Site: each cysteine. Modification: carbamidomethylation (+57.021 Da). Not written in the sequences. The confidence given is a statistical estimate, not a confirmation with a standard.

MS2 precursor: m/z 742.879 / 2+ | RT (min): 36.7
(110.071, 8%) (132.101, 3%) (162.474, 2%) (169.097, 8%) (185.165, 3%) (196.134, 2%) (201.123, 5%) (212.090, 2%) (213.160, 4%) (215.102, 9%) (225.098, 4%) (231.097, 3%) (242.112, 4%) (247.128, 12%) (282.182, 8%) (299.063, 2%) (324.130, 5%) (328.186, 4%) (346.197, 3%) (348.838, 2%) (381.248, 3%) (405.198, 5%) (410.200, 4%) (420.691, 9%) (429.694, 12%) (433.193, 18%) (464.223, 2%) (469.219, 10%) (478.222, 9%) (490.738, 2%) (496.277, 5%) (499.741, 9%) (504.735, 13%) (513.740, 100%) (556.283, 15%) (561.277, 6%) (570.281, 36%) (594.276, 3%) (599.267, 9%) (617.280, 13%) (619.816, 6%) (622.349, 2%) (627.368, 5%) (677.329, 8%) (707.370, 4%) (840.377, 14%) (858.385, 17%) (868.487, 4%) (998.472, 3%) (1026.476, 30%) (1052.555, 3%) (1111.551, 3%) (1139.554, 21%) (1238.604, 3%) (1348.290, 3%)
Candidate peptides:
  HSAHPSPGSPALVDL - firm
Elemental formula: C65H101N19O21
Calculated mass: 1483.7419 Da
Cleavages seen: 9 of 14
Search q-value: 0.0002
Order not shown by the fragments: H1-S2, A3-H4, P5-S6, P7-S9
Fragment annotation: [(513.740, "b11^2+"), (570.281, "b12^2+"), (1026.476, "b11"), (1139.554, "b12"), (433.193, "b4"), (858.385, "b9"), (840.377, "b9-H2O"), (617.280, "b6"), (504.735, "b11-H2O^2+"), (247.128, "y2"), (429.694, "b9^2+"), (469.219, "b10-H2O^2+"), (478.222, "b10^2+"), (420.691, "b9-H2O^2+"), (215.102, "internal VD"), (599.267, "b6-H2O"), (282.182, "internal PAL"), (110.071, "imm(H)"), (677.329, "b14^2+"), (169.097, "internal PA"), (561.277, "b12-H2O^2+"), (619.816, "b13^2+"), (405.198, "a4"), (496.277, "internal PALVD"), (627.368, "y6"), (242.112, "internal SPG"), (225.098, "b2"), (410.200, "internal PGSPA"), (213.160, "internal LV"), (328.186, "y3-H2O"), (132.101, "y1"), (1052.555, "y11"), (185.165, "internal LV-CO"), (381.248, "internal PALV"), (346.197, "y3"), (998.472, "a11")]

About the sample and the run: Sample from Aspergillus brasiliensis CBS 101740. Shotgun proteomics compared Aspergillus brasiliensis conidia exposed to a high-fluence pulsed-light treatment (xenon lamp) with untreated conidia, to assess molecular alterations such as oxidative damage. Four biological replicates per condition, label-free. Sample conditions: strain: CBS 101740; material: conidia; treatment: pulsed light; dose: 1.24 J/cm2. The peptides result from digestion with trypsin. Instrument for these spectra: Q Exactive HF.